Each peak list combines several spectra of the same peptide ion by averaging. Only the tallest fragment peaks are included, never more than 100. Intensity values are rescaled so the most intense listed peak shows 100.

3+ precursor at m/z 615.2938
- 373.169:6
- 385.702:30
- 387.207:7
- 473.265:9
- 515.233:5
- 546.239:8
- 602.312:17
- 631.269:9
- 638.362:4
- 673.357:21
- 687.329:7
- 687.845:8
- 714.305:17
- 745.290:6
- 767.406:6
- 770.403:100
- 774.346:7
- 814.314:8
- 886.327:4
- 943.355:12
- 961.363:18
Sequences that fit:
* VASDAADDSELPAEAVQR [high]
Monoisotopic mass: 1842.8595 Da
Bond coverage: 8 of 17
Ions assigned: 473.265 y4 | 602.312 y5 | 673.357 y6 | 770.403 y7 | 385.702 y7^2 | 373.169 b4 | 515.233 b6 | 745.290 b8 | 961.363 b10 | 814.314 b9-18 | 943.355 b10-18

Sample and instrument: The sample material stems from Zea mays. Precursor fragmentation: CID.